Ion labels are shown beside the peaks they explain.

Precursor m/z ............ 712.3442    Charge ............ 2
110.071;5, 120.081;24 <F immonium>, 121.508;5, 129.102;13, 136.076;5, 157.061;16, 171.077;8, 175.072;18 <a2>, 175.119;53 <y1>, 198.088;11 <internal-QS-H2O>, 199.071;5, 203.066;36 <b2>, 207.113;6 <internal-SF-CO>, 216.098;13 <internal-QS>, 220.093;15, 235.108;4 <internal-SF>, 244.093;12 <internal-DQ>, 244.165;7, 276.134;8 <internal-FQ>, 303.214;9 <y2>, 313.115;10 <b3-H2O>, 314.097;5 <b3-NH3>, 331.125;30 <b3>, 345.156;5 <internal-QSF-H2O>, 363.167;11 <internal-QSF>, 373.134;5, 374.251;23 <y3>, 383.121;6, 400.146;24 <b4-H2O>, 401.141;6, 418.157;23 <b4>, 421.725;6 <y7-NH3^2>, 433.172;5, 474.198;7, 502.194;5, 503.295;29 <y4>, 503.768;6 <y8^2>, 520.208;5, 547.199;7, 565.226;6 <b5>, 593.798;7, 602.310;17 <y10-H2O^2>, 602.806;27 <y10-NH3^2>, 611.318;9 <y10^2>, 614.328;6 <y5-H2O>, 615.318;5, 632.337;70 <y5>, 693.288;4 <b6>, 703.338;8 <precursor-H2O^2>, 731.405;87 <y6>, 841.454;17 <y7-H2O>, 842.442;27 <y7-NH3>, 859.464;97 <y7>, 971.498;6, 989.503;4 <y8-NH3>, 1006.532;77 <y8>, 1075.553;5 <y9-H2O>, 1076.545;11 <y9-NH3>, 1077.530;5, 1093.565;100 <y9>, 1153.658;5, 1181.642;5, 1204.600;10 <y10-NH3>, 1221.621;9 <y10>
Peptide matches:
* SDQSFQVEEAKR, 0.99
Calculated mass: 1422.6739 Da
Precursor error: -0.1 ppm
Share of listed intensity explained: 86%
Bond coverage: 10 of 11
Measured neutral mass: 1422.674 Da
Order taken from the database: S1-D2

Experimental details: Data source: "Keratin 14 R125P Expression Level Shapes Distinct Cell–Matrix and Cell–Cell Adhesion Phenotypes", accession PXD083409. The sample was prepared from Homo sapiens. Sample details: material: integrin adhesion complexes from keratinocytes; time: 72 h culture; extract: DTBP-crosslinked integrin adhesion complex isolation, in-gel trypsin digestion. Proteins were cut into peptides with trypsin. Note that the instrument was Q Exactive HF.